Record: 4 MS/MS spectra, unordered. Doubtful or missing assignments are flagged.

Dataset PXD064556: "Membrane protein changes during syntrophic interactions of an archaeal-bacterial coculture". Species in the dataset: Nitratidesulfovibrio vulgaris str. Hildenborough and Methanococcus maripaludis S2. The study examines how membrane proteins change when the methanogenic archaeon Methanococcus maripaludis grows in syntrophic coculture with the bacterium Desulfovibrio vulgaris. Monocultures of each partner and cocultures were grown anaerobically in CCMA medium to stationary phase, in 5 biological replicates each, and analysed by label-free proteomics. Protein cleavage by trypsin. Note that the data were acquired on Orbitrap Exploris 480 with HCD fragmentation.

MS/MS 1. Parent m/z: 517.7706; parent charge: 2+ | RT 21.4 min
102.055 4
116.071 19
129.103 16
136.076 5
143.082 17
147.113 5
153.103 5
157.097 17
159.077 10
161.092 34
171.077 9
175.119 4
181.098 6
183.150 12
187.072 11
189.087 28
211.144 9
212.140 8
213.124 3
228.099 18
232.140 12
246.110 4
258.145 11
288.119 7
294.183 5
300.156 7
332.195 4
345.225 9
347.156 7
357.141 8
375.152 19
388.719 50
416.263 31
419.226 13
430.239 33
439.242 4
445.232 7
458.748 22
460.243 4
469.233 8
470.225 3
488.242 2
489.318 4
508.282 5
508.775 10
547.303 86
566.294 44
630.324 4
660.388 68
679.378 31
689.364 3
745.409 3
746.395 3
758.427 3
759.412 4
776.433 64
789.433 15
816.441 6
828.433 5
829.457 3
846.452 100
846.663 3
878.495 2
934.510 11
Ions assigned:
y(1) 175.119
y(2) 232.140
y(3) 345.225
y(4) 416.263
y(5) 547.303
y(6) 660.388
y(7) 789.433
y(8) 846.452
b(2) 189.087
b(3) 246.110
b(4) 375.152
b(5) 488.242
y(8)-18 828.433
b(2)-18 171.077
b(3)-18 228.099
b(4)-18 357.141
b(5)-18 470.225
a(2) 161.092
a(4) 347.156
a(5) 460.243
internal TG 159.077
internal GE 187.072
internal TGE 288.119
internal GEI 300.156
imm(E) 102.055
Suggested sequence: STGEIMAIGR - 99%
Formula: C42H75N13O15S | Mass error: +3.9 ppm | Share of listed intensity explained: 51% | Bonds covered: 8 of 9 | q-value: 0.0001 | Neutral mass: 1033.527 Da
Probable second peptide in the scan: VGTPLFSNAK (2+, m/z 517.29): y(1) 147.113, b(2) 157.097, b(3) 258.145, y(3) 332.195, y(4) 419.226, y(5) 566.294, y(6) 679.378, y(7) 776.433

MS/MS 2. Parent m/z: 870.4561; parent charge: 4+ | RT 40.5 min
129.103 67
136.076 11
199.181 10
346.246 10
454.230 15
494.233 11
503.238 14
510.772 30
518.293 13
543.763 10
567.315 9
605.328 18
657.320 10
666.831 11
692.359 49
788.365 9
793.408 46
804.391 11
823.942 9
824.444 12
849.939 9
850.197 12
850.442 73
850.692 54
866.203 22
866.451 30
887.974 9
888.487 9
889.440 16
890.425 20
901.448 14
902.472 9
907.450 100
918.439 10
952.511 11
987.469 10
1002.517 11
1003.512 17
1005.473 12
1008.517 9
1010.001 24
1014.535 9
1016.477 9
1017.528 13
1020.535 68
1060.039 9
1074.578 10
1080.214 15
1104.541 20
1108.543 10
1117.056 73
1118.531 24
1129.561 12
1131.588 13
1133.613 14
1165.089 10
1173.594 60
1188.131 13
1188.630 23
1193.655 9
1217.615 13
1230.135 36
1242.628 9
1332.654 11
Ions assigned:
y(3) 346.246
y(5) 518.293
y(6) 605.328
y(7) 692.359
y(8) 793.408
y(9) 907.450
y(9)^2 454.230
y(10) 1020.535
y(10)^2 510.772
y(11) 1133.613
y(11)^2 567.315
y(16)^2 823.942
y(19)^2 1017.528
y(21)^2 1131.588
y(22)^2 1188.131
b(7) 804.391
b(8) 918.439
b(9) 1005.473
b(9)^2 503.238
b(10) 1104.541
b(11) 1217.615
b(12) 1332.654
b(12)^2 666.831
b(18)^2 1010.001
b(20)^2 1117.056
b(21)^2 1173.594
b(22)^2 1230.135
y(1)-18 129.103
y(9)-18 889.440
y(9)-17 890.425
y(10)-18 1002.517
y(10)-17 1003.512
b(9)-18 987.469
b(9)-18^2 494.233
b(10)-18^2 543.763
b(20)-17^2 1108.543
b(21)-17^2 1165.089
precursor-17^4 866.203
y(16)^2+i 824.444
precursor-17^4+i 866.451
y(22)^2+i 1188.630
Suggested sequence: KISESMQNSVLDLMQKGEVDLIINTSSGDKAK - 50%; KISESMQNSVLDLMQKGEVDLLINTSSGDKAK - 50%
These differ only by I and L, which have the same mass.
Neutral mass: 3477.795 Da

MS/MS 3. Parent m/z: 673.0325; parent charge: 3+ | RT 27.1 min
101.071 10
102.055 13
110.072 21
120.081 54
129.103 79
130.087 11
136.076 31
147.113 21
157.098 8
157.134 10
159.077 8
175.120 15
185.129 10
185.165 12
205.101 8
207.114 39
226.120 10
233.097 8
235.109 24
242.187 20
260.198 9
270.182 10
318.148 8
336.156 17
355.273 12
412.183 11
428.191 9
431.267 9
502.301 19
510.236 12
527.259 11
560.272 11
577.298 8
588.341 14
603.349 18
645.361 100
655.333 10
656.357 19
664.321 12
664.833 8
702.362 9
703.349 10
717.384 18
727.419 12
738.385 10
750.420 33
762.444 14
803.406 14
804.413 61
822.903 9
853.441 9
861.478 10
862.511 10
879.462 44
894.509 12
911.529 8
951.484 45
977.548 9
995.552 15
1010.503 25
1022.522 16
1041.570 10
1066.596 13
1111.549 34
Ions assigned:
y(1) 147.113
y(2) 260.198
y(5) 588.341
y(6) 717.384
y(7) 804.413
y(8) 951.484
y(9) 1022.522
b(2) 242.187
b(3) 355.273
b(9) 894.509
b(10) 995.552
b(11) 1066.596
y(1)-18 129.103
y(1)-17 130.087
y(16)-18^2 822.903
b(10)-18 977.548
internal PQAD 412.183
imm(Q) 101.071
imm(E) 102.055
imm(F) 120.081
Suggested sequence: LKIPQADGATAFSEEQALK - 99%
Formula: C89H145N23O30 | Mass error: +11.3 ppm | Share of listed intensity explained: 38% | Bonds covered: 10 of 18 | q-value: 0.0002 | Neutral mass: 2016.076 Da

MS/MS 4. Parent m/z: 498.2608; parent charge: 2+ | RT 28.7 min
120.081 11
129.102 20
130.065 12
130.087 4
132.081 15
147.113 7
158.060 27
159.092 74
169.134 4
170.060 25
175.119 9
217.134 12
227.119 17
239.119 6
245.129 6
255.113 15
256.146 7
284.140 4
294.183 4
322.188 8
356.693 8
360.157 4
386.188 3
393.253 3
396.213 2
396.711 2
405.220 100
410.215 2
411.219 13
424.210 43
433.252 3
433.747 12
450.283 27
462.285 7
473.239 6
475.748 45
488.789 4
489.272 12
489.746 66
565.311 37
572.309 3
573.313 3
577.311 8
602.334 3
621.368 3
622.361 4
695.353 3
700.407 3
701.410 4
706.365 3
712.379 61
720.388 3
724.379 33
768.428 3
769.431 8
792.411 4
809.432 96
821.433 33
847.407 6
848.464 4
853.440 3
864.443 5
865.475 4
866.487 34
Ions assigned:
y(1) 175.119
y(2) 322.188
y(3) 450.283
y(4) 565.311
y(5) 712.379
y(5)^2 356.693
y(6) 809.432
y(6)^2 405.220
b(2) 284.140
y(3)-17 433.252
y(5)-17 695.353
y(6)-17 792.411
y(6)-18^2 396.213
y(6)-17^2 396.711
a(2) 256.146
precursor-17^2 489.746
internal PF-28 217.134
internal PF 245.129
internal PFD 360.157
imm(F) 120.081
imm(W) 159.092
Suggested sequence: WPFDKFR - 99%
Formula: C50H66N12O10 | Mass error: +4.6 ppm | Share of listed intensity explained: 53% | Bonds covered: 6 of 6 | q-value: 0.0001 | Neutral mass: 994.507 Da